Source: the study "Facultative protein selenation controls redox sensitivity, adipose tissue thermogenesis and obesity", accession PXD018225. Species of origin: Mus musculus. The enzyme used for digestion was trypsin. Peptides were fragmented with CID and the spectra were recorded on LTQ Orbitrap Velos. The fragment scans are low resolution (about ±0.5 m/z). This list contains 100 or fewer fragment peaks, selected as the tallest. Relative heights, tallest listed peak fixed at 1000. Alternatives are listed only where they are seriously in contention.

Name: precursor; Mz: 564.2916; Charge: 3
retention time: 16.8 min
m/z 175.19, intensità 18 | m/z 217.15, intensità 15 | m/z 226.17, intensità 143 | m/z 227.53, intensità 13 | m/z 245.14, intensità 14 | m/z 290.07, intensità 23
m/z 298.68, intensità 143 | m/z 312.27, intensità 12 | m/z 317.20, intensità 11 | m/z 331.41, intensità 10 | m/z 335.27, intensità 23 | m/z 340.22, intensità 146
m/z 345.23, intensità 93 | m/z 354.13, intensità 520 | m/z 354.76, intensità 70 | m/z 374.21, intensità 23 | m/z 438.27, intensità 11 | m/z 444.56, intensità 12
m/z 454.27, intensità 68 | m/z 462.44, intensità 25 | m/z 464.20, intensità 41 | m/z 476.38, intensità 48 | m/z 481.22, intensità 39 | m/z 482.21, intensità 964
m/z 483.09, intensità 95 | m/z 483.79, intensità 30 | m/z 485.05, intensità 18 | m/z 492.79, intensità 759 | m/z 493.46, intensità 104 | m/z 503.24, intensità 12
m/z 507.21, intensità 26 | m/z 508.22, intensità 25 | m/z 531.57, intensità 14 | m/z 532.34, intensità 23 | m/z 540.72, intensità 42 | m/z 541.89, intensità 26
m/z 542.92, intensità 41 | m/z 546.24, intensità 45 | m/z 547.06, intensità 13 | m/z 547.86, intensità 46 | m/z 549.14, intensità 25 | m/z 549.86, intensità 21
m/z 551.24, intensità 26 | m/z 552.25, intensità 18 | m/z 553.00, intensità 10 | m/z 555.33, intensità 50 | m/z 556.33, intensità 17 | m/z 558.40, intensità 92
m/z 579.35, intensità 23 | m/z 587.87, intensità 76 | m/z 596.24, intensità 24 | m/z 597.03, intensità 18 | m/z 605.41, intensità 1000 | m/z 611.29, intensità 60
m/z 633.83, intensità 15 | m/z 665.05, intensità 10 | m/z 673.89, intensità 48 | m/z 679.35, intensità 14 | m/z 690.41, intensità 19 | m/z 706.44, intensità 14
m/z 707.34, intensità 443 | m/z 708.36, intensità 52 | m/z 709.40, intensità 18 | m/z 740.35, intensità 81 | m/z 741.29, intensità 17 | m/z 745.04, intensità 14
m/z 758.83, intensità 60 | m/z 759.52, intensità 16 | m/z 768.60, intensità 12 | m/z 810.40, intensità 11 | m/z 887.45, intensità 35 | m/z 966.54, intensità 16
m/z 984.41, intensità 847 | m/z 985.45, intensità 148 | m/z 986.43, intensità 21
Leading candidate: (+229.16)-DHPQPFEEGLHR 0.99
Formula: C72[13C]4H112N21[15N]O22
Calculated mass: 1689.8426 Da
Error: +6.1 ppm
Intensity explained: 76%
Backbone bonds with an ion: 7 of 11
Protein: Peroxisomal targeting signal 1 receptor (Pex5, O09012)
Residues: 336-347
Observed mass: 1689.853 Da
Residues the ladder does not order: H2-P3, E8-H11
Ion assignments:
- 345.23: b1
- 354.13: b4^2
- 454.27: a2
- 476.38: b6^2
- 482.21: y4 or b2
- 492.79: y8^2
- 540.72: b7^2
- 551.24: a3
- 558.40: prec-18^3
- 579.35: b3
- 605.41: y10^2 or b8^2
- 611.29: y5
- 673.89: y11^2
- 707.34: b4
- 708.36: b4 iso1
- 740.35: y6
- 741.29: y6 iso1
- 758.83: b11^2
- 887.45: y7
- 984.41: y8
- 985.45: y8 iso1